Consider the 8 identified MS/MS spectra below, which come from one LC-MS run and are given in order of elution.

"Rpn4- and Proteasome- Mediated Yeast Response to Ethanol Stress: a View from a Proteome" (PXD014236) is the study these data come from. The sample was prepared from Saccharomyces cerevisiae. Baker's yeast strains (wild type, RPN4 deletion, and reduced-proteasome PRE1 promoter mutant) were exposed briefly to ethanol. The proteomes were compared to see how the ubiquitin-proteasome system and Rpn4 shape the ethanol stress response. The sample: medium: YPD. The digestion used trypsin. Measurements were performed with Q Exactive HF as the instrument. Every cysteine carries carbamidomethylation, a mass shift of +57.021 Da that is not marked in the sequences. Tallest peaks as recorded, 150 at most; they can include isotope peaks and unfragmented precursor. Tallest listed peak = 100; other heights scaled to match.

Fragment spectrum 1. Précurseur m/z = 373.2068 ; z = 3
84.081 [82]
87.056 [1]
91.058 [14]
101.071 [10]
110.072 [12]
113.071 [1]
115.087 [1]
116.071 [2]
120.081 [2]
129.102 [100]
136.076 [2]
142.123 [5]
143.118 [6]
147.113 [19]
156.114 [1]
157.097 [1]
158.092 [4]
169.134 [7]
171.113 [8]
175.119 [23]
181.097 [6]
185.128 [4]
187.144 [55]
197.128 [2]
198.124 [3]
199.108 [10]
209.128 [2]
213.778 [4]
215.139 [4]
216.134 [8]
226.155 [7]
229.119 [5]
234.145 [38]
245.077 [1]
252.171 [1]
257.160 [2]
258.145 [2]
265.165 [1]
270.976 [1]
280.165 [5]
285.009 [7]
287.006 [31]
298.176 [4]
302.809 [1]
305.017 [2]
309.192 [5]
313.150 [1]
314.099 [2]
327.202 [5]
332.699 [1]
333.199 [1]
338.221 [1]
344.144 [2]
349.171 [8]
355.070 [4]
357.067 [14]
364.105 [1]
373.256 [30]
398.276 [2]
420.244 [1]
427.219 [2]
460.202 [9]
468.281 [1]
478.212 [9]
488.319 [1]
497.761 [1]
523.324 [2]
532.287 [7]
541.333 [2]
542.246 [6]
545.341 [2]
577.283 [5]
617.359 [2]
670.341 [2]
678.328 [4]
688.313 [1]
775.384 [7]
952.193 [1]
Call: TIKPTVEDSK (prob. 99%)
Elemental formula: C48H84N12O18
Error: -3.6 ppm
Taxon: Saccharomyces cerevisiae
What each peak is:
* 84.081 = imm. K-17
* 129.102 = y1-18
* 147.113 = y1
* 187.144 = a2
* 197.128 = b2-18
* 215.139 = b2
* 216.134 = y2-18
* 234.145 = y2
* 280.165 = int. PTV-18
* 298.176 = int. PTV
* 309.192 = int. KPT-18
* 327.202 = int. KPT
* 344.144 = int. VED
* 349.171 = y3
* 427.219 = int. PTVE
* 460.202 = y4-18
* 478.212 = y4
* 523.324 = b5-18
* 541.333 = b5
* 542.246 = int. PTVED
* 577.283 = y5
* 678.328 = y6
* 775.384 = y7

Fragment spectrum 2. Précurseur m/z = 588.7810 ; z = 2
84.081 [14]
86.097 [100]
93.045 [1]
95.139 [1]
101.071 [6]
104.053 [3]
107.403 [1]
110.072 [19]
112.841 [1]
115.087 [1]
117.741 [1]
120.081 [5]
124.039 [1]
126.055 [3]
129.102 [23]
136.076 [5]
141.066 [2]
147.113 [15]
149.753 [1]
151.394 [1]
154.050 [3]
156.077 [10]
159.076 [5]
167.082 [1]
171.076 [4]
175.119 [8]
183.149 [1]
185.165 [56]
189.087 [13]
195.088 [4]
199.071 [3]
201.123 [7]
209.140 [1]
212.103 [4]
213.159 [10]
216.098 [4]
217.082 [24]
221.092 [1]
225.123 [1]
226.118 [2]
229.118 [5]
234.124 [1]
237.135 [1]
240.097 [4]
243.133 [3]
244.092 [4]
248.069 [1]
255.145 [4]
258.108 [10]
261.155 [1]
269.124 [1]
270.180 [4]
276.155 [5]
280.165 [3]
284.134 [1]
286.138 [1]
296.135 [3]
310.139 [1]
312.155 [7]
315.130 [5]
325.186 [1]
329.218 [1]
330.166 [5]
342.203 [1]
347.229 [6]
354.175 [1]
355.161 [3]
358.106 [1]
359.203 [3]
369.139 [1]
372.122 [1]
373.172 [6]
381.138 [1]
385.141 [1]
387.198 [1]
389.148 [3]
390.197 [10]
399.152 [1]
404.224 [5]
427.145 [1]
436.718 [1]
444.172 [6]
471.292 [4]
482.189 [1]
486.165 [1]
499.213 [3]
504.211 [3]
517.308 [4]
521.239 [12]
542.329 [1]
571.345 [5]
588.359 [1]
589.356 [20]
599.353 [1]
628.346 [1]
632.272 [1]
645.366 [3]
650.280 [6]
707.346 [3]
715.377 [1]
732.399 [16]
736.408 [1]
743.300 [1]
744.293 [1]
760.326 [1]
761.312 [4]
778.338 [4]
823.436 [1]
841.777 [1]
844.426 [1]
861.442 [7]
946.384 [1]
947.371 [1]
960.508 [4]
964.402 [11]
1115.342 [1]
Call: IVGEQEMNEK (prob. 99%)
Elemental formula: C48H81N13O19S
Error: -1.5 ppm
Taxon: Saccharomyces cerevisiae
What each peak is:
* 84.081 = imm. K-17
* 86.097 = imm. L/I
* 101.071 = imm. Q
* 104.053 = imm. M
* 129.102 = y1-18
* 147.113 = y1
* 185.165 = a2
* 213.159 = b2
* 216.098 = int. NE-28
* 240.097 = int. EQ-18
* 244.092 = int. NE
* 258.108 = int. EQ
* 270.180 = b3
* 276.155 = y2
* 286.138 = int. VGE
* 315.130 = int. GEQ
* 373.172 = y3-17
* 389.148 = int. QEM
* 390.197 = y3
* 444.172 = int. GEQE
* 504.211 = y4-17
* 521.239 = y4
* 632.272 = y5-18
* 650.280 = y5
* 760.326 = y6-18
* 761.312 = y6-17
* 778.338 = y6
* 946.384 = y8-18
* 947.371 = y8-17
* 964.402 = y8

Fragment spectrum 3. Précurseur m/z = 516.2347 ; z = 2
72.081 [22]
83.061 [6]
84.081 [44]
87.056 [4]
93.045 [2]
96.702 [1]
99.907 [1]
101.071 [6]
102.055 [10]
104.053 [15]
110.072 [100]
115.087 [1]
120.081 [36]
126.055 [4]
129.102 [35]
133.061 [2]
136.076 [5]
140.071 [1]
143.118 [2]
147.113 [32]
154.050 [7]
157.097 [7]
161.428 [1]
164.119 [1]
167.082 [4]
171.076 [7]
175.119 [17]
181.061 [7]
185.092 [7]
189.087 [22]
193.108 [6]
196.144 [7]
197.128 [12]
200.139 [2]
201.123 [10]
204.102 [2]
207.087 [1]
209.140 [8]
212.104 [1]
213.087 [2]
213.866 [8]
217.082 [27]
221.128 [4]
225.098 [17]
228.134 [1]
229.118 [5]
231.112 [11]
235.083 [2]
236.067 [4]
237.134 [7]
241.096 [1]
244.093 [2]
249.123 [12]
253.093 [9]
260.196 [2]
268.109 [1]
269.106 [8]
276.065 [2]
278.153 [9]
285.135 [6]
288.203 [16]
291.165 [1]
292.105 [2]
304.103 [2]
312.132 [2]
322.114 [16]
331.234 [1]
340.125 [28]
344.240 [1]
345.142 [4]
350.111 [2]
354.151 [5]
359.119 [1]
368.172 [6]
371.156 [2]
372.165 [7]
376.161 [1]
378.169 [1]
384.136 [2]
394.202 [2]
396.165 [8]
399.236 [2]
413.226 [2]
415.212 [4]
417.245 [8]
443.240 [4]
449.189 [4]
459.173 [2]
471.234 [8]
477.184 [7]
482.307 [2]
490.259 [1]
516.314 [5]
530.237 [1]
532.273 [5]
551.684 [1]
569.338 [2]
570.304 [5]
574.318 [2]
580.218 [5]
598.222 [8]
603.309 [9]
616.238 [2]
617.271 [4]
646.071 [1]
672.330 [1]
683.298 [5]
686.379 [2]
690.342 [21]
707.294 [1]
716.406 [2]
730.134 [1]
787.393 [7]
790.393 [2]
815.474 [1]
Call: EDPSADELR (prob. 98%)
Elemental formula: C41H66N12O19
Error: -1.8 ppm
What each peak is:
* 102.055 = a1
* 175.119 = y1
* 217.082 = a2
* 288.203 = y2
* 394.202 = y7^2+
* 399.236 = y3-18
* 417.245 = y3
* 532.273 = y4
* 603.309 = y5
* 672.330 = y6-18
* 690.342 = y6
* 787.393 = y7

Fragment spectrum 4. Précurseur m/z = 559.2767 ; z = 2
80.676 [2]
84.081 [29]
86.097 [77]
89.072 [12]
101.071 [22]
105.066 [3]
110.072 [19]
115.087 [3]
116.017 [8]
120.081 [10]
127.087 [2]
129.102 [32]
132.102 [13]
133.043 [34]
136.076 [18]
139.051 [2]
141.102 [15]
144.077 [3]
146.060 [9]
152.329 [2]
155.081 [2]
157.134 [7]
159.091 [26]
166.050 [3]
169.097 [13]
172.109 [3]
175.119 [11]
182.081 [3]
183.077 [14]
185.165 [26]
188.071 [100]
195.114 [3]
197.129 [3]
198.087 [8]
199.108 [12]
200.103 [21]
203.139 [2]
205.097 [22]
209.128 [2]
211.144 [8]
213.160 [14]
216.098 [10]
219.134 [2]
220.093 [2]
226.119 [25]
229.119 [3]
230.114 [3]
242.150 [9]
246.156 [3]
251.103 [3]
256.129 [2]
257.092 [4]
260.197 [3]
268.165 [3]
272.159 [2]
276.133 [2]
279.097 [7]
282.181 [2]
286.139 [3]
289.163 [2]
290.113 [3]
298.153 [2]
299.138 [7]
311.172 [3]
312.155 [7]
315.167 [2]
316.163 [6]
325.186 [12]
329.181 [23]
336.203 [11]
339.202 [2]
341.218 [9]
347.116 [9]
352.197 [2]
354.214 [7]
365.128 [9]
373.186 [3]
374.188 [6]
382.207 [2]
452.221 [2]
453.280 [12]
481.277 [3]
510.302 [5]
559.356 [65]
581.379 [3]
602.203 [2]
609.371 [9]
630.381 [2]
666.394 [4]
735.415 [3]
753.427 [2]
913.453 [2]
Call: KPQVGVGSCW (prob. 90%)
Elemental formula: C49H76N14O14S
Error: +0.2 ppm
Taxon: Saccharomyces cerevisiae
What each peak is:
* 84.081 = imm. K-17
* 101.071 = imm. Q
* 133.043 = imm. C(cam)
* 159.091 = imm. W
* 205.097 = y1
* 209.128 = b2-17
* 325.186 = b7-17^2+
* 336.203 = b3-18
* 347.116 = y2-18
* 354.214 = b3
* 365.128 = y2
* 453.280 = b4
* 510.302 = b5
* 581.379 = a6
* 609.371 = b6
* 666.394 = b7
* 735.415 = b8-18
* 753.427 = b8
* 913.453 = b9

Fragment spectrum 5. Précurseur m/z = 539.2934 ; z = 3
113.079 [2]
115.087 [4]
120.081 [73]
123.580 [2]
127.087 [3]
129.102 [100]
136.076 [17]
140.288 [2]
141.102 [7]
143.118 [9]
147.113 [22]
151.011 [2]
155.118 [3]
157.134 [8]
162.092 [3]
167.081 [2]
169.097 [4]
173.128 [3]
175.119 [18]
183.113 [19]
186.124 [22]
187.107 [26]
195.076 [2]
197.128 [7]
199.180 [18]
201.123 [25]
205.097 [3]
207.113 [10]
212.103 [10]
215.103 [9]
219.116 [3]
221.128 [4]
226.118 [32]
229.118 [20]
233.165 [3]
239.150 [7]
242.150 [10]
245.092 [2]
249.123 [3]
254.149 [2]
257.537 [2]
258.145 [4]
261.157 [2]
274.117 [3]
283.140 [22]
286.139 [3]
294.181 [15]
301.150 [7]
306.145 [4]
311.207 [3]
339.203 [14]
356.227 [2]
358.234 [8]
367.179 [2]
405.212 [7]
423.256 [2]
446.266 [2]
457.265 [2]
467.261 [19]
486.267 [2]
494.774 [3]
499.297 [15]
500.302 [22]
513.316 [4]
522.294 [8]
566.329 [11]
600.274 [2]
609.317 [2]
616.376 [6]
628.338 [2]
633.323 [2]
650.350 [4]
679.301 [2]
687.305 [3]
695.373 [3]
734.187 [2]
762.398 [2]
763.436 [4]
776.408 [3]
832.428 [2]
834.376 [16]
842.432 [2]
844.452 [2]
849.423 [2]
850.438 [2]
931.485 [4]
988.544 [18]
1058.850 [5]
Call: IDVDGKPQIQVEFK (prob. 99%)
Elemental formula: C73H118N18O23
Error: -2.1 ppm
What each peak is:
* 120.081 = imm. F
* 129.102 = y1-18
* 147.113 = y1
* 201.123 = a2
* 229.118 = b2
* 294.181 = y2
* 301.150 = int. DGK
* 339.203 = int. PQI
* 405.212 = y3-18
* 467.261 = int. PQIQ
* 486.267 = y8-17^2+
* 494.774 = y8^2+
* 522.294 = y4
* 566.329 = int. PQIQV
* 633.323 = y5-17
* 650.350 = y5
* 695.373 = int. PQIQVE
* 763.436 = y6
* 988.544 = y8

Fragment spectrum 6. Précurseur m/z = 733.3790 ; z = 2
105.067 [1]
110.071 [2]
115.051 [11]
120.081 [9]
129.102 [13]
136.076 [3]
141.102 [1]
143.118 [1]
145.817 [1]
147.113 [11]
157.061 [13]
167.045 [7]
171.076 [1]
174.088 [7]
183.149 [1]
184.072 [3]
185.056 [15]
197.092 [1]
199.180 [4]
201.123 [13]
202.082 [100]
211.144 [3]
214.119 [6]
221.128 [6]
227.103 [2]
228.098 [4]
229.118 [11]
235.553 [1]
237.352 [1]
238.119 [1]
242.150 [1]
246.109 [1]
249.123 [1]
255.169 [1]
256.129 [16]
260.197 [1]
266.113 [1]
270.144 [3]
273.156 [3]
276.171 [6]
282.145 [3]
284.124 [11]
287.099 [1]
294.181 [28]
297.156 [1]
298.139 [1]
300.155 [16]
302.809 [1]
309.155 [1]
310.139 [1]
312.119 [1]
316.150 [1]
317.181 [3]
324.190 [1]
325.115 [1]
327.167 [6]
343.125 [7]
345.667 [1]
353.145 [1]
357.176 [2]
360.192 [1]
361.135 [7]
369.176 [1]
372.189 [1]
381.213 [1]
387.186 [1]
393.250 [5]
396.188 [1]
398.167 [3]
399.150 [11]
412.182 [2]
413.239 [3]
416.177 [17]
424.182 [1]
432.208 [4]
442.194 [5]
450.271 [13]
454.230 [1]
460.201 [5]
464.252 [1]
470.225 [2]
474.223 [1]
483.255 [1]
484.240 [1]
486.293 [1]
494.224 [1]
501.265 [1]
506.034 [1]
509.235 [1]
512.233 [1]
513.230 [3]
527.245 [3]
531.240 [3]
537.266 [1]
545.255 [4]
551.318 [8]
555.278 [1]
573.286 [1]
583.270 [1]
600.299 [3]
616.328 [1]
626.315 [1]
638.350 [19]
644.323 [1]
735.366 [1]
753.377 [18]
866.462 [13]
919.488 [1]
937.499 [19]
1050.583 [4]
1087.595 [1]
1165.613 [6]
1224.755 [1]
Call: SNVDIAIDSTGVFK (prob. 99%)
Elemental formula: C64H104N16O23
Error: -1.8 ppm
Taxon: Saccharomyces cerevisiae
What each peak is:
* 120.081 = imm. F
* 129.102 = y1-18
* 147.113 = y1
* 174.088 = a2
* 184.072 = b2-18
* 185.056 = b2-17
* 201.123 = int. DI-28
* 202.082 = b2
* 214.119 = int. NV
* 228.098 = int. STG-18
* 229.118 = int. DI
* 246.109 = int. STG
* 273.156 = a3
* 276.171 = y2-18
* 284.124 = b3-17
* 294.181 = y2
* 298.139 = int. IDS-18
* 300.155 = int. DIA
* 316.150 = int. IDS
* 361.135 = int. DSTG
* 387.186 = int. AIDS
* 393.250 = y3
* 398.167 = b4-18
* 399.150 = b4-17
* 413.239 = int. DIAI
* 416.177 = b4
* 450.271 = y4
* 512.233 = b5-17
* 551.318 = y5
* 583.270 = b6-17
* 600.299 = b6
* 638.350 = y6
* 735.366 = y7-18
* 753.377 = y7
* 866.462 = y8
* 919.488 = y9-18
* 937.499 = y9
* 1050.583 = y10
* 1165.613 = y11

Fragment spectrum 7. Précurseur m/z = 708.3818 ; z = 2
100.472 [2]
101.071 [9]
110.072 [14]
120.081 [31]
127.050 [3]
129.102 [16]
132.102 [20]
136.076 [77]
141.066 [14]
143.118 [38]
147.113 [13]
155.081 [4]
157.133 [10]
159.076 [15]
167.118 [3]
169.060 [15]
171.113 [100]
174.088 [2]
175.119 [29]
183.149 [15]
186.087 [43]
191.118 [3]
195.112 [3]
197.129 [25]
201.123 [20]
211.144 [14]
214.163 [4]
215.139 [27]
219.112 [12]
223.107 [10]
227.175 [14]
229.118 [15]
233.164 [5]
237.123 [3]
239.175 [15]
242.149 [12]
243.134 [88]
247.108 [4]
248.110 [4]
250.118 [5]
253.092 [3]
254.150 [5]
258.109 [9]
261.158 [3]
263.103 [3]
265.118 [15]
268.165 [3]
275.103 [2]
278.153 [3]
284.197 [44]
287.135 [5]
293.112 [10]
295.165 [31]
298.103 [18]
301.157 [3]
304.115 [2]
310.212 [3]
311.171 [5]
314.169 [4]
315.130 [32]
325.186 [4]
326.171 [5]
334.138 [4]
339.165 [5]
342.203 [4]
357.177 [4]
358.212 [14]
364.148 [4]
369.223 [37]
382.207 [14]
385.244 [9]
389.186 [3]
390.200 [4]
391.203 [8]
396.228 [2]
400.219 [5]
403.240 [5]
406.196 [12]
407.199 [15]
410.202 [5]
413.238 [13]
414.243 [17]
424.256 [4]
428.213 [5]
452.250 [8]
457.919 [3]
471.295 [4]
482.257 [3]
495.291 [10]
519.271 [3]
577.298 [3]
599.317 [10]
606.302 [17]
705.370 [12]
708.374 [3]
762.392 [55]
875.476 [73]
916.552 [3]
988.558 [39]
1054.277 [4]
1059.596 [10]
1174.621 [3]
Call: LGAGEILLNCIDK (prob. 98%)
Elemental formula: C61H106N16O20S
Error: +0.0 ppm
Taxon: Saccharomyces cerevisiae
What each peak is:
* 129.102 = y1-18
* 143.118 = a2
* 147.113 = y1
* 171.113 = b2
* 186.087 = int. GAG
* 242.149 = b3
* 258.109 = int. AGE
* 315.130 = int. GAGE
* 400.219 = a5
* 410.202 = b5-18
* 413.238 = int. GEIL
* 428.213 = b5
* 762.392 = y6
* 875.476 = y7
* 988.558 = y8
* 1174.621 = y10

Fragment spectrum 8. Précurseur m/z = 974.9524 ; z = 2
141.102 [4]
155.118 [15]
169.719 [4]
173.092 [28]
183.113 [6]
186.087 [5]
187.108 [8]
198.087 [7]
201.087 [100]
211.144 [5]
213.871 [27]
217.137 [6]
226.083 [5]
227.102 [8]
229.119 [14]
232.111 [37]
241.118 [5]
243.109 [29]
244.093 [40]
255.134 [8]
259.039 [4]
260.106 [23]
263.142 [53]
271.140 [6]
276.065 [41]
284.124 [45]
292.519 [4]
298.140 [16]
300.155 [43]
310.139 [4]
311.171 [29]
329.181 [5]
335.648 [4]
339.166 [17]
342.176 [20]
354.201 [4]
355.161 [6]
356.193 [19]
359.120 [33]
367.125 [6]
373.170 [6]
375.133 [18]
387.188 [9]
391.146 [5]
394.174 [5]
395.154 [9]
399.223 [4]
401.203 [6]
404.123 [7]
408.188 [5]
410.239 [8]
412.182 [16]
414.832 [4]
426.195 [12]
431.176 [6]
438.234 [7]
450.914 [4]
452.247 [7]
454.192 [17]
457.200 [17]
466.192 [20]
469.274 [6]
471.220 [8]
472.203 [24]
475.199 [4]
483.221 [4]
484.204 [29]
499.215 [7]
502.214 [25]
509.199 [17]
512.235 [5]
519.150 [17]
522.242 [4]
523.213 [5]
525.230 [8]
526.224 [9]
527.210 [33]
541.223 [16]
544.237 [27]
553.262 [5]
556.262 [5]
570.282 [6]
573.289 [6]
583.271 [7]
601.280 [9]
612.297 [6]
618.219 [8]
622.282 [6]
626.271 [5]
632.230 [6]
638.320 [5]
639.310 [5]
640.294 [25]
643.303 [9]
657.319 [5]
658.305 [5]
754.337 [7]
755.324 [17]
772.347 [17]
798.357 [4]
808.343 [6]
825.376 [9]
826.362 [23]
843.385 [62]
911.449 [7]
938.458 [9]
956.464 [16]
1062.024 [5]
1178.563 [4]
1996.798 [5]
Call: AEVSDVGNAILDGADCVML (prob. 99%)
Elemental formula: C80H133N21O31S2
Error: -0.8 ppm
Taxon: Saccharomyces cerevisiae
What each peak is:
* 173.092 = a2
* 201.087 = b2
* 243.109 = int. GNA
* 244.093 = int. DGA
* 263.142 = y2
* 271.140 = int. VGN
* 300.155 = b3
* 342.176 = int. VGNA
* 356.193 = int. GNAI
* 359.120 = int. DGAD
* 375.133 = int. DCV
* 387.188 = b4
* 391.146 = int. CVM
* 399.223 = int. ILDG
* 401.203 = int. VSDV
* 404.123 = int. GADC
* 431.176 = int. EVSD
* 484.204 = b5-18
* 502.214 = b5
* 522.242 = y4
* 573.289 = a6
* 583.271 = b6-18
* 601.280 = b6
* 640.294 = b7-18
* 658.305 = b7
* 754.337 = b8-18
* 755.324 = b8-17
* 772.347 = b8
* 825.376 = b9-18
* 826.362 = b9-17
* 843.385 = b9
* 938.458 = b10-18
* 956.464 = b10